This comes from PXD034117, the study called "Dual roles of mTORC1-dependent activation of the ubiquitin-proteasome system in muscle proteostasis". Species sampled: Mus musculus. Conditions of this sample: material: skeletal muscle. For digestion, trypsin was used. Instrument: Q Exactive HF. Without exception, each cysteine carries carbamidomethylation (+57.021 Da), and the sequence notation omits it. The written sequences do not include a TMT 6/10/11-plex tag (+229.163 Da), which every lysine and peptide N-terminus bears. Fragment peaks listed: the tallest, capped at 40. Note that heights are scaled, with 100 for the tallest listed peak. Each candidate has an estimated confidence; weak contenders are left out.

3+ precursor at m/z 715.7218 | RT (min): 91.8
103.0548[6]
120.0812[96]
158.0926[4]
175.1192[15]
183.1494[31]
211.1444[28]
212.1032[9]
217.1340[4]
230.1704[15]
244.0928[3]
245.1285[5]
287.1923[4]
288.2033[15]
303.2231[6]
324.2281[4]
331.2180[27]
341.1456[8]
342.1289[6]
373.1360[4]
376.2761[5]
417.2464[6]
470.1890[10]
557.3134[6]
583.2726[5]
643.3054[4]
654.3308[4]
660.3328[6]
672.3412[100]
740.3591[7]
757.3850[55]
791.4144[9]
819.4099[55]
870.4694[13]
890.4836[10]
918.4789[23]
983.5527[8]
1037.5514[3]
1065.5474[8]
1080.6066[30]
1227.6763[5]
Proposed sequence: TPEDFVFPLLPNEELR 99%
Modified residues: only the fixed ones; Formula: C97[13C]4H154N21[15N]O29; Calculated mass: 2144.1357 Da; Mass error: +3.7 ppm; Bonds covered: 13 of 15; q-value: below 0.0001; Protein's organism: Mus musculus; Measured neutral mass: 2144.144 Da
Annotation:
103.0548[6] <?>
120.0812[96] <imm F>
158.0926[4] <y1-NH3>
175.1192[15] <y1>
183.1494[31] <internal PL-CO>
211.1444[28] <internal PL>
212.1032[9] <internal PN>
217.1340[4] <internal FP-CO>
230.1704[15] <tag ion>
244.0928[3] <internal NE>
245.1285[5] <internal FP>
287.1923[4] <?>
288.2033[15] <y2>
303.2231[6] <a1>
324.2281[4] <internal PLL>
331.2180[27] <b1>
341.1456[8] <internal PNE>
342.1289[6] <internal PED>
373.1360[4] <internal NEE>
376.2761[5] <?>
417.2464[6] <y3>
470.1890[10] <internal PNEE>
557.3134[6] <b3>
583.2726[5] <internal PNEEL>
643.3054[4] <y5-NH3>
654.3308[4] <b4-H2O>
660.3328[6] <y5>
672.3412[100] <b4>
740.3591[7] <y6-NH3>
757.3850[55] <y6>
791.4144[9] <a5>
819.4099[55] <b5>
870.4694[13] <y7>
890.4836[10] <a6>
918.4789[23] <b6>
983.5527[8] <y8>
1037.5514[3] <a7>
1065.5474[8] <b7>
1080.6066[30] <y9>
1227.6763[5] <y10>